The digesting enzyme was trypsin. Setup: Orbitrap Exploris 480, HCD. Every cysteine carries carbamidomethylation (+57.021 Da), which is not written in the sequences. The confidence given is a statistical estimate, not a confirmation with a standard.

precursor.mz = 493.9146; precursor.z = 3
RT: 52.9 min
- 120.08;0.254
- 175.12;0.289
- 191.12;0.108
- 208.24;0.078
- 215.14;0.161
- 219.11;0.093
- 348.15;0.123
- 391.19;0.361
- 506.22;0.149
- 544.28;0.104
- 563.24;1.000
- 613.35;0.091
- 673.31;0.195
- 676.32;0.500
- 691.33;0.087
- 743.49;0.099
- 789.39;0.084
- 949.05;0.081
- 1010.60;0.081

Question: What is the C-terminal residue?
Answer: That is arginine (R).

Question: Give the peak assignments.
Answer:
- y1 +R, 175.12
- y3 +TD, 391.19
- y4 +D, 506.22
- y5 +G, 563.24
- y6 +L, 676.32
- b2 +FA, 219.11
- b3 +E, 348.15
- b6 +LET, 691.33
- b6-H2O, 673.31
- a2, 191.12
- internal-TL, 215.14
- immonium F, 120.08

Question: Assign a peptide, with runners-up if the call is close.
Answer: FAELETLLGDTDR
Estimated probability: 99%

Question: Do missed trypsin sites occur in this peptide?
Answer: Zero missed sites.